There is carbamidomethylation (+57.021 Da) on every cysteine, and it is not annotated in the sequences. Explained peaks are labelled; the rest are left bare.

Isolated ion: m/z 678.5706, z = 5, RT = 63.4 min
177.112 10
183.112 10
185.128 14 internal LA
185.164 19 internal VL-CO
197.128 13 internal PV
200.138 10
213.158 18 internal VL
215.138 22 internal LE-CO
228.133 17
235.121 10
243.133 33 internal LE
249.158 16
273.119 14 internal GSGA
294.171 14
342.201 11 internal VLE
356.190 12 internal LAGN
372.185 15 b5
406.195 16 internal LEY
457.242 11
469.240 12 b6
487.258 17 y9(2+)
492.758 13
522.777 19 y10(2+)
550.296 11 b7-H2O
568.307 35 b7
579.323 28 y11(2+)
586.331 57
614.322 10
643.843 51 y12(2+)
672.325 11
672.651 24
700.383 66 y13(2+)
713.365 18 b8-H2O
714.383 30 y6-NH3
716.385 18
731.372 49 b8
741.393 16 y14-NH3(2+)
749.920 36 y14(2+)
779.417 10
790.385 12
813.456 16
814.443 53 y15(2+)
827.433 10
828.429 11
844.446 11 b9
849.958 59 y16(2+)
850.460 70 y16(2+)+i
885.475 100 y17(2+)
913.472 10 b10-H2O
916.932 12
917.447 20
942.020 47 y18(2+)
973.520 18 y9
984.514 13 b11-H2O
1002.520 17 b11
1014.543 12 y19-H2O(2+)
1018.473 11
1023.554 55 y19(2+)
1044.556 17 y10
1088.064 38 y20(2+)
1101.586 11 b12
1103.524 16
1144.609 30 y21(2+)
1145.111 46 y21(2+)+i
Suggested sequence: VGSGAPVYLSAVLEYLAAEVLELAGNAARDNKK (99%)
Modifications: none
Calculated mass: 3387.8038 Da
Error: +3.8 ppm
Explained intensity: 77%
Backbone bonds with an ion: 19 of 32
Observed mass: 3387.817 Da
Order not fixed by the main ion series: V1-A5, S10-A11, G25-K33

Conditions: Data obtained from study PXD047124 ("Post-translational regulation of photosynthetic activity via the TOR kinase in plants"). Species: Nicotiana benthamiana. Recorded for this sample: material: leaf; treatment: vehicle (DMSO). The peptides come from proteins digested with trypsin. Instrument: Q Exactive, HCD.